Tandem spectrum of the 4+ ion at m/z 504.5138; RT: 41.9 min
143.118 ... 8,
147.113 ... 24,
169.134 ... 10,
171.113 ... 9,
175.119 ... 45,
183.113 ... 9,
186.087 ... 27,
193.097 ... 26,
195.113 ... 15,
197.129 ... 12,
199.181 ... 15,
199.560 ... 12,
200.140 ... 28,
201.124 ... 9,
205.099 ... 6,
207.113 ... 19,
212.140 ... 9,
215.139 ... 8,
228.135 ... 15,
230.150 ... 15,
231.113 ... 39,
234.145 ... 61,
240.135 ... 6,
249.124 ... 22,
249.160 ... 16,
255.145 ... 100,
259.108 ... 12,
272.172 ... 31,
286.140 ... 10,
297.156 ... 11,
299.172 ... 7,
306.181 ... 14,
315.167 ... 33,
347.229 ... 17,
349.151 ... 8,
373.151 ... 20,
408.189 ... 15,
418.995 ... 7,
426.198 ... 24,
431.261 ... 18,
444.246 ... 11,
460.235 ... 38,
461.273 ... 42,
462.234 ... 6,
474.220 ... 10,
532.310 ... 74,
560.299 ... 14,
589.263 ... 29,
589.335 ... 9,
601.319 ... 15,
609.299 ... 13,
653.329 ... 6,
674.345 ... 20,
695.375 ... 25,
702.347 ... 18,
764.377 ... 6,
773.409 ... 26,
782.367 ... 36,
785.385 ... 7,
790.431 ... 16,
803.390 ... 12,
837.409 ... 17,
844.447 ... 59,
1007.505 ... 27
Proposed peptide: EGKEYITKEELYANLSK [90%]
PTMs: none; Molecular formula: C90H143N21O31; Precursor error: +0.1 ppm; Matched intensity: 30%; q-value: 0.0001; From protein: Spectrin alpha chain (A0A5K4F8H0); Location: 2360-2376; Neutral mass: 2014.026 Da; Stretches of unproven order: E1-K3, E4-L11
Fragment matches: 147.113 = y1 | 234.145 = y2 | 297.156 = b3-H2O | 299.172 = internal-ANL | 315.167 = b3 | 347.229 = y3 | 349.151 = internal-YAN | 426.198 = b4-H2O | 444.246 = y4-NH3 | 461.273 = y4 | 462.234 = internal-LYAN | 532.310 = y5 | 589.263 = b5-H2O | 695.375 = y6 | 702.347 = b6-H2O | 803.390 = b7-H2O

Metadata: Source species: Schistosoma mansoni. Sample details: material: esophageal fragment; time: adult, 45 days after mouse infection. The protease here was trypsin.